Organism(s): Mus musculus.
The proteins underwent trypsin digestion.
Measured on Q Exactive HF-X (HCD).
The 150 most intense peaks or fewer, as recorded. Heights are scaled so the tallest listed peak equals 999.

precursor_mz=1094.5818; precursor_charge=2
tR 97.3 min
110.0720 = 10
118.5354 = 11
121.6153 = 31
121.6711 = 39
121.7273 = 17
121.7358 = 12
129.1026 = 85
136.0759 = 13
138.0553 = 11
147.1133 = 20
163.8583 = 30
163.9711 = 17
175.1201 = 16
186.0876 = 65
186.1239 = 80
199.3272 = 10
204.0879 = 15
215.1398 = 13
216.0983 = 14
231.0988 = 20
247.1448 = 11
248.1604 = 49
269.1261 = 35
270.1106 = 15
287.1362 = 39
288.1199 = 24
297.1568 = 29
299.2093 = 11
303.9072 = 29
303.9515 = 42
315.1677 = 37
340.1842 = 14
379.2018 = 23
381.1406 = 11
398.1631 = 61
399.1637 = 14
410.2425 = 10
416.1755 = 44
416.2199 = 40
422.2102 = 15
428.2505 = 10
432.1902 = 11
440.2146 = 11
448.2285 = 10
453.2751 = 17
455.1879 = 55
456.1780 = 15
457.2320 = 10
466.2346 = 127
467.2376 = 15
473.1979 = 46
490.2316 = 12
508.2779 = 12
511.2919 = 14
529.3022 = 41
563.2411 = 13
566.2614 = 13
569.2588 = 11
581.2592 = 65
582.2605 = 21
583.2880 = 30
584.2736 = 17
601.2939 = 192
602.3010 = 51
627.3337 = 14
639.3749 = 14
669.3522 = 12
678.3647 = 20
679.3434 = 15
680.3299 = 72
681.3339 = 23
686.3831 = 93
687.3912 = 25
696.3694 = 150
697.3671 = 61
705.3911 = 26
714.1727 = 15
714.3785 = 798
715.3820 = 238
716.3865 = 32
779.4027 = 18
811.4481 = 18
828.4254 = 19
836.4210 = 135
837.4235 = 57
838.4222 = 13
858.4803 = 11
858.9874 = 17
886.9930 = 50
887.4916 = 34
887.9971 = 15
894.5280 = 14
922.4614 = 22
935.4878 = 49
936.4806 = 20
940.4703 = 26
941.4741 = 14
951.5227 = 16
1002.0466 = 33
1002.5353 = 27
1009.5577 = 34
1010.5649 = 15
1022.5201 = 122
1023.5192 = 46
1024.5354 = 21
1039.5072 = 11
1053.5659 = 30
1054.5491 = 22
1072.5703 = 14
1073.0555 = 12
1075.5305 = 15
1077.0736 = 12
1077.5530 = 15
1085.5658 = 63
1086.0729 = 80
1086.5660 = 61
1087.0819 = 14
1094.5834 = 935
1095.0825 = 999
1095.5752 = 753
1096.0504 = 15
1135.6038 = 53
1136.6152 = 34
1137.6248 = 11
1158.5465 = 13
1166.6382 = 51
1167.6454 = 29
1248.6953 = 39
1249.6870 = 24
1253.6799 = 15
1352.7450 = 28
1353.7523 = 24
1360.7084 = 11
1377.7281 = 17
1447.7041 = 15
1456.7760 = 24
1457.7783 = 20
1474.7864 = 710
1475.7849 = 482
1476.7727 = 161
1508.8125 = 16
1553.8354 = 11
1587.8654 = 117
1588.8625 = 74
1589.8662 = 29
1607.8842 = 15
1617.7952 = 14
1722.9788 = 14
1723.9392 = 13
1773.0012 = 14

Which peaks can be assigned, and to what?
y(1)-H2O (129.1026) | y(1) (147.1133) | b(2) (186.0876) | int GK (186.1239) | int TE (231.0988) | y(2) (248.1604) | b(3)-H2O (269.1261) | b(3)-NH3 (270.1106) | b(3) (287.1362) | int TEG (288.1199) | int EGK-H2O (297.1568) | int GKI (299.2093) | int EGK (315.1677) | int IPE (340.1842) | y(3) (379.2018) | b(4)-H2O (398.1631) | b(4)-H2O 13C (399.1637) | b(4) (416.1755) | int EGKI (428.2505) | y(4)-H2O (448.2285) | b(5)-H2O (455.1879) | b(5)-NH3 (456.1780) | y(4) (466.2346) | y(4) 13C (467.2376) | b(5) (473.1979) | y(5)-H2O (563.2411) | y(5) (581.2592) | y(5) 13C (582.2605) | b(6)-H2O (583.2880) | b(6)-NH3 (584.2736) | b(6) (601.2939) | b(6) 13C (602.3010) | b(12)++ (627.3337) | int PELLSV (639.3749) | y(6) (680.3299) | y(6) 13C (681.3339) | a(7) (686.3831) | a(7) 13C (687.3912) | b(7)-H2O (696.3694) | b(7)-H2O 13C (697.3671) | b(14)++ (705.3911) | b(7) (714.3785) | b(7) 13C (715.3820) | b(7) 13C2 (716.3865) | y(7) (779.4027) | y(8) (836.4210) | y(8) 13C (837.4235) | y(8) 13C2 (838.4222) | y(16)++ (858.4803) | y(16)++ 13C (858.9874) | y(17)++ (886.9930) | y(17)++ 13C (887.4916) | y(17)++ 13C2 (887.9971) | b(9)-H2O (922.4614) | y(9) (935.4878) | b(9) (940.4703) | b(9) 13C (941.4741) | y(18)++ (951.5227) | y(19)++ (1002.0466) | y(10) (1022.5201) | y(10) 13C (1023.5192) | b(10) (1053.5659) | precursor-H2O++ (1085.5658) | precursor-H2O++ 13C (1086.0729) | precursor-H2O++ 13C2 (1086.5660) | precursor++ (1094.5834) | precursor++ 13C (1095.0825) | precursor++ 13C2 (1095.5752) | y(11) (1135.6038) | y(11) 13C (1136.6152) | y(11) 13C2 (1137.6248) | b(11) (1166.6382) | b(11) 13C (1167.6454) | y(12) (1248.6953) | b(12) (1253.6799) | b(13) (1352.7450) | b(13) 13C (1353.7523) | y(13)-NH3 (1360.7084) | y(13) (1377.7281) | y(14)-H2O (1456.7760) | y(14)-H2O 13C (1457.7783) | y(14) (1474.7864) | y(14) 13C (1475.7849) | b(15) (1508.8125) | y(15) (1587.8654) | y(15) 13C (1588.8625) | y(15) 13C2 (1589.8662) | b(16) (1607.8842) | y(17) (1773.0012)

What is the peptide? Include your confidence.
GQTEGKIPELLSVGVVDSMTK, secure, 99%

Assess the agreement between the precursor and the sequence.
The computed m/z is 1094.5801; the error is therefore +1.5 ppm.

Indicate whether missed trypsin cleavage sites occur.
After K6; 1 in total.